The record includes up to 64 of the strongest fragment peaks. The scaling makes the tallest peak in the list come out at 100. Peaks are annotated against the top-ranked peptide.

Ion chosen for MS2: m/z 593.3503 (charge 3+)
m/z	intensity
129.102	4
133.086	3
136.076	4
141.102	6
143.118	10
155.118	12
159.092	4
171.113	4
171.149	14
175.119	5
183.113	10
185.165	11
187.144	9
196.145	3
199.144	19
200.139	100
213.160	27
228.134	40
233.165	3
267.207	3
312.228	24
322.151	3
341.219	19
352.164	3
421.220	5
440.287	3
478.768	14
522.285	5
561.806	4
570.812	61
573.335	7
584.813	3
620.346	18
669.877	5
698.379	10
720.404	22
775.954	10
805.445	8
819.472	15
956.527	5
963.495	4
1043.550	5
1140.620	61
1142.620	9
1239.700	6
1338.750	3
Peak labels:
* 175.119 = y1 +R
* 573.335 = y5
* 720.404 = y6 +F
* 819.472 = y7 +V
* 956.527 = y8 +H
* 478.768 = y8++
* 522.285 = y9++ +S
* 1140.620 = y10 +P
* 570.812 = y10++
* 620.346 = y11++ +V
* 1338.750 = y12 +V
* 669.877 = y12++
* 775.954 = y14++ +LV
* 228.134 = b2 +NI
* 341.219 = b3 +L
* 440.287 = b4 +V
* 561.806 = y10-H2O++
* 200.139 = a2
* 171.149 = internal VV-CO
* 185.165 = internal LV-CO
* 199.144 = internal VV
* 213.160 = internal LV
* 312.228 = internal LVV
* 322.151 = internal PSH
* 421.220 = internal VPSH
Proposed peptides: {"NILVVVPSHVFGEVLR": 0.99}
Molecular formula: C83H136N22O21
Theoretical neutral mass: 1777.0250 Da
Mass error: +2.3 ppm
Intensity explained: 80%
Bonds covered: 11 of 15
Measured neutral mass: 1777.029 Da
Residues the ladder does not order: N1-I2, G12-L15

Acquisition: The digest was prepared with trypsin. The instrument used was Q Exactive.